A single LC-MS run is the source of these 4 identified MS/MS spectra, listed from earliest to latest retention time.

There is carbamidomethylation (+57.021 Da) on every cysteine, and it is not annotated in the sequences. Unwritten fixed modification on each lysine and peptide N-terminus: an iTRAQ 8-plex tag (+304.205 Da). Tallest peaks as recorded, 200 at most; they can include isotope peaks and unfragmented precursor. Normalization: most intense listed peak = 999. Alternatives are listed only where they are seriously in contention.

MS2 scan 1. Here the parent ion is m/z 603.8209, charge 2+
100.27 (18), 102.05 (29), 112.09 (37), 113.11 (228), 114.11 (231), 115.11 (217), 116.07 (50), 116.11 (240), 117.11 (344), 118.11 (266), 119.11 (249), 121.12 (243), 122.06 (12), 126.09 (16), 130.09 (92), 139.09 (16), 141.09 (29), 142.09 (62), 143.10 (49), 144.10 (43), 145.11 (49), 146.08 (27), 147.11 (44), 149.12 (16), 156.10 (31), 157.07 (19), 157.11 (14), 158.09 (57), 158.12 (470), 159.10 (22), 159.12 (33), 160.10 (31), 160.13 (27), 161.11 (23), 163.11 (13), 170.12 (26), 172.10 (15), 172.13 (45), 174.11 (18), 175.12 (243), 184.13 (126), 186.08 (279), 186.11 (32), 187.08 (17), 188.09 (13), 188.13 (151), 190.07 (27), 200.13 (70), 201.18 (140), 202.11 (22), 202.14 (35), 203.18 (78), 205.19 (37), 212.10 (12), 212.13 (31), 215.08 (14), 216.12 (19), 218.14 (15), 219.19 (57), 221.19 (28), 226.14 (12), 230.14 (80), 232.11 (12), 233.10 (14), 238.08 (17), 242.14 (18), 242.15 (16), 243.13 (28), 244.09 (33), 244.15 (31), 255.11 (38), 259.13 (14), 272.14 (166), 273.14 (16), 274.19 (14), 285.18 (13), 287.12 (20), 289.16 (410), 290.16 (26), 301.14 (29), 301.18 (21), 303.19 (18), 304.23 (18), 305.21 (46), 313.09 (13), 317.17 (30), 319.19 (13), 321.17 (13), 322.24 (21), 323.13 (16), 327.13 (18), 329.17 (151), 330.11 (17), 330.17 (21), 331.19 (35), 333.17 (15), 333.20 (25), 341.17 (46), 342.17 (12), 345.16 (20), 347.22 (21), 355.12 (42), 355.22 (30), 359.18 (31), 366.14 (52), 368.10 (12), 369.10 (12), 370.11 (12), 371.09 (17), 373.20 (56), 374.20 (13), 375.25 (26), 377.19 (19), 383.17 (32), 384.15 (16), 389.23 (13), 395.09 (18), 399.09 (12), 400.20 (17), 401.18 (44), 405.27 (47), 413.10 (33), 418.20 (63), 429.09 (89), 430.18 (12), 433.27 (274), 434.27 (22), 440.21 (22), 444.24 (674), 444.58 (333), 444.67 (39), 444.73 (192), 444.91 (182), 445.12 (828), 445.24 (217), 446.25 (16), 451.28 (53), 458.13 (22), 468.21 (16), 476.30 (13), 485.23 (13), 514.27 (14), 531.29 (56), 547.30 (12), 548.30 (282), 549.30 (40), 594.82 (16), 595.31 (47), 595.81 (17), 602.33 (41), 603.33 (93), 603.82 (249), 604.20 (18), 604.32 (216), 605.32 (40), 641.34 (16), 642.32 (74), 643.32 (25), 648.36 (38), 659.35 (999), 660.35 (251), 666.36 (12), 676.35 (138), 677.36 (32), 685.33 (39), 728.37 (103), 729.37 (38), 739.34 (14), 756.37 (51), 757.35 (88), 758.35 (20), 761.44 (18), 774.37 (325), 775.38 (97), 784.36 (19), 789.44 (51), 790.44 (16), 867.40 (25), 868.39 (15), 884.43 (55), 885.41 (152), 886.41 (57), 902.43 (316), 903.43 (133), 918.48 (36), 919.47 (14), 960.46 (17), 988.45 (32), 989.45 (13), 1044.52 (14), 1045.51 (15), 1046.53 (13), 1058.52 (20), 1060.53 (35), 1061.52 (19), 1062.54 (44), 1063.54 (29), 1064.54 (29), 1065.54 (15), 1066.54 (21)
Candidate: QDGAIENR
Confidence: 99%
Molecular formula: C42[13C]7H83N16[15N]O18; From protein: Plasma membrane calcium-transporting ATPase 1 (Atp2b1, P11505); Position in protein: 313-320
Identified fragments: y6 = 659.35, y2 = 289.16, tag reporter = 117.11, y7 = 774.37, b2 = 548.30, b1 = 433.27, tag reporter = 118.11, y6+i = 660.35, prec^2 = 603.82, tag reporter = 119.11, tag reporter = 121.12, y1 = 175.12, tag reporter = 116.11, tag reporter = 114.11, tag reporter = 113.11, tag reporter = 115.11, prec^2+i = 604.32, y2-NH3 = 272.14, b4 = 676.35, y7+i = 775.38, y7-NH3 = 757.35, y6-NH3 = 642.32, y3 = 418.20, y1-NH3 = 158.09, y4 = 531.29, b5 = 789.44, y7-H2O = 756.37, a1 = 405.27, prec-NH3^2 = 595.31, whole tag = 305.21, y3-NH3 = 401.18, b2+i = 549.30, a4 = 648.36, imm. R-NH3 = 112.09, b6 = 918.48, int(DGA) = 244.09, b4+i = 677.36, imm. E = 102.05, y2+i = 290.16, y6-NH3+i = 643.32, b1+i = 434.27, y7-NH3+i = 758.35, a5 = 761.44, prec-NH3^2+i = 595.81, y3-H2O = 400.20, y6-H2O = 641.34, prec-H2O^2 = 594.82, y2-NH3+i = 273.14, b5+i = 790.44, y4-NH3 = 514.27, y1-H2O = 157.11, b6+i = 919.47, y6-H2O^2 = 321.17

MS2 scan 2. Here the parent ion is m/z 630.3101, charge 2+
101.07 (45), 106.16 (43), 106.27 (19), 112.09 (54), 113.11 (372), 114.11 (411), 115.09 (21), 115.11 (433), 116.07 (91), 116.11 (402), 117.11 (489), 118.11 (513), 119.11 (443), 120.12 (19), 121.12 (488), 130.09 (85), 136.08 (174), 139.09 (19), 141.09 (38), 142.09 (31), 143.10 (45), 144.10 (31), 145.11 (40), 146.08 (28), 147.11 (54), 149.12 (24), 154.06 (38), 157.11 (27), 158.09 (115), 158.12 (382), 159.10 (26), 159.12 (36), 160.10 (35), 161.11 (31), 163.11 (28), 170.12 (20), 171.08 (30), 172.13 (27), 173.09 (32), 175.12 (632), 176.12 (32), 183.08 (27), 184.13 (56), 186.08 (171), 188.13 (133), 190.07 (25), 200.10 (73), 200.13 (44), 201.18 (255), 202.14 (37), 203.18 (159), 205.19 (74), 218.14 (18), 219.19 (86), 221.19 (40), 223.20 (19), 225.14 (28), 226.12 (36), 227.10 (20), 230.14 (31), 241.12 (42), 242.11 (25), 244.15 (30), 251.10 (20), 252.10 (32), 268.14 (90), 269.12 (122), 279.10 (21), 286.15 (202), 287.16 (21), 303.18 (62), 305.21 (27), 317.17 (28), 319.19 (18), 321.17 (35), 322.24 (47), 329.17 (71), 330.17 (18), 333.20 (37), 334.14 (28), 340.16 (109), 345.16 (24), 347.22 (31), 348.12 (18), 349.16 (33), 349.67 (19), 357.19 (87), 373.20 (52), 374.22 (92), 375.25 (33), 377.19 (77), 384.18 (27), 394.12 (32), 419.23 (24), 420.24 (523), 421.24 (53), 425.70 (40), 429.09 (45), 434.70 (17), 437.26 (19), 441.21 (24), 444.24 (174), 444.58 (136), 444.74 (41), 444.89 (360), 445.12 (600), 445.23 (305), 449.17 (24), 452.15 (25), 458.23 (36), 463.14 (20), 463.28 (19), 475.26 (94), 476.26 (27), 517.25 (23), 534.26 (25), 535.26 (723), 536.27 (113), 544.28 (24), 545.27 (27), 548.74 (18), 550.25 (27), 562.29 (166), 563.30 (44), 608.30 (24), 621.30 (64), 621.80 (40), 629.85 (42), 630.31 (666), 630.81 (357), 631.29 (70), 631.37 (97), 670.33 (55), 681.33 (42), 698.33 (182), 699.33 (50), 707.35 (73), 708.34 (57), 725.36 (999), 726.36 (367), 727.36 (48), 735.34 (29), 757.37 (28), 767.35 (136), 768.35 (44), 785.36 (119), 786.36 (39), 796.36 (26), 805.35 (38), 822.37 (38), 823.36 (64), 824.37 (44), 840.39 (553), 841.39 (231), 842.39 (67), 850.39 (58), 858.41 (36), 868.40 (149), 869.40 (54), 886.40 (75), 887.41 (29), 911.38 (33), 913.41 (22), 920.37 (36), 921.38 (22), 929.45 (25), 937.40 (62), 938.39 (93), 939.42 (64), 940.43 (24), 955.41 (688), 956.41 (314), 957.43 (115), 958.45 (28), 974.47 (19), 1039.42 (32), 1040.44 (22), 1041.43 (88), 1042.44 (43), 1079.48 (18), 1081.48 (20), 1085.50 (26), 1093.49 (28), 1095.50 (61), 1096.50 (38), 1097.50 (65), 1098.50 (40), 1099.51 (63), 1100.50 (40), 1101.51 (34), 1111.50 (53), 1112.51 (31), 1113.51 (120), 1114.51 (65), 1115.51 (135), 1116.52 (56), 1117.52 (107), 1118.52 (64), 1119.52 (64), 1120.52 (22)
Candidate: DDYSTAQR
Confidence: 99%
Molecular formula: C45[13C]7H82N15[15N]O20
Identified fragments: y6 = 725.36, b2 = 535.26, prec^2 = 630.31, y1 = 175.12, y7 = 840.39, b1 = 420.24, tag reporter = 118.11, tag reporter = 117.11, tag reporter = 121.12, tag reporter = 119.11, tag reporter = 115.11, tag reporter = 114.11, tag reporter = 116.11, tag reporter = 113.11, y6+i = 726.36, prec^2+i = 630.81, y7+i = 841.39, y2-NH3 = 286.15, b3 = 698.33, imm. Y = 136.08, y5 = 562.29, b5-H2O = 868.40, b4-H2O = 767.35, b4 = 785.36, y1-NH3 = 158.09, b6 = 957.43, b2+i = 536.27, y4 = 475.26, y3 = 374.22, y3-NH3 = 357.19, b5 = 886.40, int(AQ) = 200.10, y6-H2O = 707.35, y7+2i = 842.39, y7-NH3 = 823.36, prec-H2O^2 = 621.30, b6-H2O = 939.42, y2 = 303.18, y6-NH3 = 708.34, a3 = 670.33, b5-H2O+i = 869.40, imm. R-NH3 = 112.09, b1+i = 421.24, b3+i = 699.33, y6+2i = 727.36, imm. Q = 101.07, y7-NH3+i = 824.37, y5+i = 563.30, b4-H2O+i = 768.35, prec-H2O^2+i = 621.80, b4+i = 786.36, y7-H2O = 822.37, y4-NH3 = 458.23, a5 = 858.41, int(TA) = 173.09, y1+i = 176.12, b5+i = 887.41, b6+i = 958.45, a4 = 757.37, whole tag = 305.21, y4+i = 476.26, y5-NH3 = 545.27, y1-H2O = 157.11, b7 = 1085.50, a6 = 929.45, y5-H2O = 544.28, b6-H2O+i = 940.43, b2-H2O = 517.25, y2-NH3+i = 287.16, int(DY) = 279.10, int(YS) = 251.10, tag reporter = 120.12

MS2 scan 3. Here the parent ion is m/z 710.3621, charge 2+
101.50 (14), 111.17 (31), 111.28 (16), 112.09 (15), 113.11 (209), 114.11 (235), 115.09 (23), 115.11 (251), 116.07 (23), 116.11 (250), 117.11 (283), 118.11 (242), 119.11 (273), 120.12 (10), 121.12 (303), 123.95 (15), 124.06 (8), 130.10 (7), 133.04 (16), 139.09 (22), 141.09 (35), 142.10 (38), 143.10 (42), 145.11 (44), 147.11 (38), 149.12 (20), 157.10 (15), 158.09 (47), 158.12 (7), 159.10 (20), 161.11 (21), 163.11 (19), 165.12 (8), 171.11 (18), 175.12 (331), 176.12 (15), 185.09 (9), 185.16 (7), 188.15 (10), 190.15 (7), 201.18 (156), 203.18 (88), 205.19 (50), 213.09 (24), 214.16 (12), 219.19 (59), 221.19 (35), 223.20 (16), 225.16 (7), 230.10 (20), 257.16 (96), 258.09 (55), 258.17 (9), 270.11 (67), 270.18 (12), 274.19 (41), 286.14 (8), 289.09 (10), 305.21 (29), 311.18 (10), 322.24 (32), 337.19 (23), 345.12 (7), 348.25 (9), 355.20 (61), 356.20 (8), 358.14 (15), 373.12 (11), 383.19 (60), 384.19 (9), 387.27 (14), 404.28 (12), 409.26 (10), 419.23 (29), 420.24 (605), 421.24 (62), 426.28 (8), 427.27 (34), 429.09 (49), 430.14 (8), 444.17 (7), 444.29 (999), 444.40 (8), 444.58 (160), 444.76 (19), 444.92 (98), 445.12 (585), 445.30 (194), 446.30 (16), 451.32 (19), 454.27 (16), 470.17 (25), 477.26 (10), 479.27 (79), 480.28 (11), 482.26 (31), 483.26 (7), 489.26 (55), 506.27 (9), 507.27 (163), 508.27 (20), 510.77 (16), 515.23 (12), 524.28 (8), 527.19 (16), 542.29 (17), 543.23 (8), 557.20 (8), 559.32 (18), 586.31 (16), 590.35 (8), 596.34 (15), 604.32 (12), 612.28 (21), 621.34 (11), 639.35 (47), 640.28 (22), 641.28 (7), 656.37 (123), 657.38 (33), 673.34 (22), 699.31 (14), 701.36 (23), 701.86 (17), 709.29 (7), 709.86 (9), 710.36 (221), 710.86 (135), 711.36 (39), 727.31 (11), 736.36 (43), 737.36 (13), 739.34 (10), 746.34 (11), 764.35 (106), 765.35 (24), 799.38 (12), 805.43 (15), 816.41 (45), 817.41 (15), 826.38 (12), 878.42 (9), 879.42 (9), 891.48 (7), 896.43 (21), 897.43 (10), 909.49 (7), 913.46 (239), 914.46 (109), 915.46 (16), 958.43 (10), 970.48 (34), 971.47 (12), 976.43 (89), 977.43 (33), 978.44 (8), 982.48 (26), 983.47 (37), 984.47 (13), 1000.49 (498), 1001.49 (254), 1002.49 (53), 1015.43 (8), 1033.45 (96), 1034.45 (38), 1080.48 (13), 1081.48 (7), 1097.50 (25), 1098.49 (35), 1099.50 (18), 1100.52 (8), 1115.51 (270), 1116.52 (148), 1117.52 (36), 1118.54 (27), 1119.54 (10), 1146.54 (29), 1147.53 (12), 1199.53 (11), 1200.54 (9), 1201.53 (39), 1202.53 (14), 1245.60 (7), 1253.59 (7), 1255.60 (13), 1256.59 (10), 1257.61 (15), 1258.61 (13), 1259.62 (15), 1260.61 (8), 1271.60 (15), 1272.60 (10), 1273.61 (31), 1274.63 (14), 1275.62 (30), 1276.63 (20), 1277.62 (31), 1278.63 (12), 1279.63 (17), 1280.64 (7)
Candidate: DSPCPDGIVR
Confidence: 99%
Molecular formula: C52[13C]7H98N17[15N]O20S; From protein: MARVEL domain containing 2 (Marveld2, A0ABK0LD49); Position in protein: 21-30
Identified fragments: y4 = 444.29, b1 = 420.24, y9 = 1000.49, y1 = 175.12, tag reporter = 121.12, tag reporter = 117.11, tag reporter = 119.11, y9+i = 1001.49, tag reporter = 115.11, tag reporter = 116.11, tag reporter = 118.11, y8 = 913.46, tag reporter = 114.11, prec^2 = 710.36, tag reporter = 113.11, b2 = 507.27, prec^2+i = 710.86, y6 = 656.37, y8+i = 914.46, b4 = 764.35, y2-NH3 = 257.16, b7 = 1033.45, b6 = 976.43, a2 = 479.27, int(PDG) = 270.11, b1+i = 421.24, int(PDGI) = 383.19, int(PC) = 258.09, b2-H2O = 489.26, y9+2i = 1002.49, y1-NH3 = 158.09, y6-NH3 = 639.35, y7 = 816.41, a4 = 736.36, y2 = 274.19, prec^2+2i = 711.36, b7+i = 1034.45, y9-NH3 = 983.47, y4-NH3 = 427.27, y6+i = 657.38, b6+i = 977.43, int(PDGIV) = 482.26, b8 = 1146.54, whole tag = 305.21, a8 = 1118.54, y9-H2O = 982.48, int(PCPD) = 470.17, b4+i = 765.35, int(PD) = 213.09, prec-H2O^2 = 701.36, int(PCPDGI) = 640.28, y8-NH3 = 896.43, int(PC-CO) = 230.10, b2+i = 508.27, int(GI) = 171.11, y5 = 559.32, prec-H2O^2+i = 701.86, y5-NH3 = 542.29, imm. C(cam) = 133.04, y8+2i = 915.46, int(PCPDG) = 527.19, b3-H2O = 586.31, imm. R-NH3 = 112.09, y1+i = 176.12, y7+i = 817.41, int(SP-CO) = 157.10, y3 = 387.27, y9-NH3+i = 984.47, a4+i = 737.36, b8+i = 1147.53, y7-NH3 = 799.38, b3 = 604.32, int(GIV) = 270.18, int(CPD) = 373.12, a2+i = 480.28, b4-H2O = 746.34, tag reporter = 120.12, b6-H2O = 958.43, y8-NH3+i = 897.43, a8+i = 1119.54, int(PDGI)+i = 384.19, int(SP) = 185.09, y2-NH3+i = 258.17, int(DGI) = 286.14, int(CPDG) = 430.14, y4-H2O = 426.28, b6+2i = 978.44, b9 = 1245.60, int(PCPDGI)+i = 641.28, int(SPC) = 345.12, int(PDGIV)+i = 483.26

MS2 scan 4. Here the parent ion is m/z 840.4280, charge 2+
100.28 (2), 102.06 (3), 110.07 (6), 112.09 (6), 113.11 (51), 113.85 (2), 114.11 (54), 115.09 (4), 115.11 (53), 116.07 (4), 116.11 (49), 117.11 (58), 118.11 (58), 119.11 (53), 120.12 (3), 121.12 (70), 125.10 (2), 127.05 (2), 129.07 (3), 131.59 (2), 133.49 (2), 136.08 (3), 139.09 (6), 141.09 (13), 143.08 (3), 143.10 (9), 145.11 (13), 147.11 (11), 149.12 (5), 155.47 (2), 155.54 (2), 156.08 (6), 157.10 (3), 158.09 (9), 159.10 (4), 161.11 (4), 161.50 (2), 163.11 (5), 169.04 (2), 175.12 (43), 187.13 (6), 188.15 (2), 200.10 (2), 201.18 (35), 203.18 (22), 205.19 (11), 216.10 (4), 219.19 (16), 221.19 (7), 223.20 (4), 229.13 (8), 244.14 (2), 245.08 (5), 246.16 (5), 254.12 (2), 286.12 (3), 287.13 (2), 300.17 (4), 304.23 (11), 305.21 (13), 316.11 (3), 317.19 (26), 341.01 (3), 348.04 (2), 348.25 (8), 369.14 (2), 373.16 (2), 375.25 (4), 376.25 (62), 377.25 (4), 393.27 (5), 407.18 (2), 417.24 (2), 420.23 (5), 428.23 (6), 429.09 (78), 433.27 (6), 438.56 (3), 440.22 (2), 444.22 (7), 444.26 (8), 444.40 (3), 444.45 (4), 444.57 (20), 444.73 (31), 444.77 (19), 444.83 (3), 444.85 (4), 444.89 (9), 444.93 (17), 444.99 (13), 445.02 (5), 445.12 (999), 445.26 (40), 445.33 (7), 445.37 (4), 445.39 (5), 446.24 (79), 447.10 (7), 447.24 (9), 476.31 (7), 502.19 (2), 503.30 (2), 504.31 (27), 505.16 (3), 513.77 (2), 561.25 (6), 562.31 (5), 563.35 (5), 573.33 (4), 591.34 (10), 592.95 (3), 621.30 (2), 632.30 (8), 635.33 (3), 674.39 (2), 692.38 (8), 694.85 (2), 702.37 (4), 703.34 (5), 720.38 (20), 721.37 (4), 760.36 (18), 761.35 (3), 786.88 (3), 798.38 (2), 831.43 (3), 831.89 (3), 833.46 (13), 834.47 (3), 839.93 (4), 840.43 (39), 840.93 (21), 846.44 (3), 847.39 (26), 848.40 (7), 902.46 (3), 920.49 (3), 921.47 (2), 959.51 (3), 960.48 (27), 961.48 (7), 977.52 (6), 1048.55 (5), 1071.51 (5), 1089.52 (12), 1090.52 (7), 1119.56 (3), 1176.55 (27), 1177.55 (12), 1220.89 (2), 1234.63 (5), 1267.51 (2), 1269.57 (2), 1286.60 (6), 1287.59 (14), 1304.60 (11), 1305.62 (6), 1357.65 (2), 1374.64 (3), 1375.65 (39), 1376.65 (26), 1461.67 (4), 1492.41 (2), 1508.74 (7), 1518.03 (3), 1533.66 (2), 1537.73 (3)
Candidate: AQSELSGAADEAAR
Confidence: 99%
Molecular formula: C61[13C]7H114N21[15N]O27
Identified fragments: y4 = 446.24, tag reporter = 121.12, b1 = 376.25, tag reporter = 118.11, tag reporter = 117.11, tag reporter = 114.11, tag reporter = 115.11, tag reporter = 119.11, tag reporter = 113.11, tag reporter = 116.11, y1 = 175.12, prec^2 = 840.43, y12 = 1176.55, b2 = 504.31, y10 = 960.48, y3 = 317.19, y9 = 847.39, prec^2+i = 840.93, b4 = 720.38, y8 = 760.36, y13-NH3 = 1287.59, b5 = 833.46, whole tag = 305.21, y12+i = 1177.55, y11 = 1089.52, y13 = 1304.60, b3 = 591.34, y4+i = 447.24, y1-NH3 = 158.09, a4 = 692.38, a1 = 348.25, y2-NH3 = 229.13, y6 = 632.30, a2 = 476.31, y11+i = 1090.52, y9+i = 848.40, y10+i = 961.48, y4-H2O = 428.23, y13+i = 1305.62, y13-H2O = 1286.60, b7 = 977.52, imm. R-NH3 = 112.09, b10 = 1234.63, y2 = 246.16, b8 = 1048.55, y7 = 703.34, a3 = 563.35, y11-H2O = 1071.51, b3-H2O = 573.33, b4-H2O = 702.37, int(SGA) = 216.10, b4+i = 721.37, b1+i = 377.25, y3-NH3 = 300.17, prec-H2O^2 = 831.43, tag reporter = 120.12, b6 = 920.49, imm. E = 102.06, int(ADE) = 316.11, b7-H2O = 959.51, b5+i = 834.47, int(GAA) = 200.10, int(SGAA) = 287.13

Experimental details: In terms of species, the sample is from Rattus rattus. Sample conditions: material: INS-1E insulinoma cells; strain: INS-1E. Digestion was done with trypsin. Spectra from LTQ Orbitrap Velos, fragmentation method HCD.